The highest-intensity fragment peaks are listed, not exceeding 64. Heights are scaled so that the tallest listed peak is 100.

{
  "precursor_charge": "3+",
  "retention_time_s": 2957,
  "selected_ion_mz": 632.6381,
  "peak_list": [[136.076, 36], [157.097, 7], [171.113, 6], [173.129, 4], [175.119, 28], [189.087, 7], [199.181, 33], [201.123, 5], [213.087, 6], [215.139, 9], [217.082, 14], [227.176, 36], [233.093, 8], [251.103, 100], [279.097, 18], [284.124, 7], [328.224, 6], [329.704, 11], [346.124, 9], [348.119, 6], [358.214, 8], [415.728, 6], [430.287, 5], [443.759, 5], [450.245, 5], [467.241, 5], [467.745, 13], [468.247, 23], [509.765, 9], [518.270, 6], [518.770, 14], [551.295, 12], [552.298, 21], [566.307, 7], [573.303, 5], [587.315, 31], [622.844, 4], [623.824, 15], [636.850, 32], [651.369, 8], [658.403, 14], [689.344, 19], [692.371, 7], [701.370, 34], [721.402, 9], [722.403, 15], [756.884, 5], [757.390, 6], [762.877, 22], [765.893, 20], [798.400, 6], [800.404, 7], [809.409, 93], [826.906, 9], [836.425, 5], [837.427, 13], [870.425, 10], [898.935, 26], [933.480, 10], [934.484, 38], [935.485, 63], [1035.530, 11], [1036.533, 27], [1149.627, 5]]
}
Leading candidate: DYSEEVASEIDVEVRR
Confidence in the match: 0.99
PTMs: none
Calculated monoisotopic mass: 1894.8908 Da
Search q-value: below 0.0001
Protein match: ATP-dependent zinc metalloprotease FtsH (ftsH, Q0RBH5)
Residues: 540-555
Order not shown by the fragments: D1-Y2, A7-E9, I10-D11, V12-E13, V14-R15
Annotated peaks: 175.119 [y1]; 430.287 [y3]; 658.403 [y5]; 329.704 [y5++]; 443.759 [y7++]; 587.315 [y10++]; 636.850 [y11++]; 701.370 [y12++]; 765.893 [y13++]; 809.409 [y14++]; 279.097 [b2]; 692.371 [y12-H2O++]; 756.884 [y13-H2O++]; 800.404 [y14-H2O++]; 348.119 [b3-H2O]; 251.103 [a2]; 171.113 [internal-VA]; 189.087 [internal-SE-CO]; 217.082 [internal-SE]; 346.124 [internal-SEE]; 136.076 [immonium Y]; 757.390 [y13-H2O++ isotope]

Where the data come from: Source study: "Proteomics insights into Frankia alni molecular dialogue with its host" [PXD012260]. Origin (species): Frankia alni ACN14a. Conditions of this sample: strain: ACN14a. The proteins underwent trypsin digestion. Analysis was carried out on Q Exactive.